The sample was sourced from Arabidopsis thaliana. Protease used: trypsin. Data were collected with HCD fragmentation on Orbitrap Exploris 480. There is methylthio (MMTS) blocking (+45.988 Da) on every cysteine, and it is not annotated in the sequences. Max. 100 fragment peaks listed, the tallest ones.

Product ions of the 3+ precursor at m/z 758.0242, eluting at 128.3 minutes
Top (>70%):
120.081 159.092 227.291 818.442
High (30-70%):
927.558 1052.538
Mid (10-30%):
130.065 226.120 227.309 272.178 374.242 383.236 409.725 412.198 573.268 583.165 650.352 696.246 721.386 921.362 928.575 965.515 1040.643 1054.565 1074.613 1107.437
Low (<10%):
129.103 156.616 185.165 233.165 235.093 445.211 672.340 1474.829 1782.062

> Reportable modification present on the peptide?
No reportable modification.

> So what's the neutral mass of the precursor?
The neutral mass is 2271.051 Da, from (m/z − 1.00728) × 3.

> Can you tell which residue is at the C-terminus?
The residue is lysine (K).

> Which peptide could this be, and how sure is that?
#1 ICGDNFPQWISFPAFEQVK (99%)

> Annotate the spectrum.
374.242 = y(3); 650.352 = y(5); 721.386 = y(6); 818.442 = y(7); 409.725 = y(7)²⁺; 965.515 = y(8); 1052.538 = y(9); 696.246 = b(6); 921.362 = b(8); 1107.437 = b(9); 129.103 = y(1)-H2O; 235.093 = a(2); 226.120 = internal-PQ; 412.198 = internal-PQW; 445.211 = internal-PAFE; 573.268 = internal-PAFEQ; 672.340 = internal-PAFEQV; 120.081 = Imm-F; 159.092 = Imm-W

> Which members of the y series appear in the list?
y3, y5, y6, y7, y8 and y9.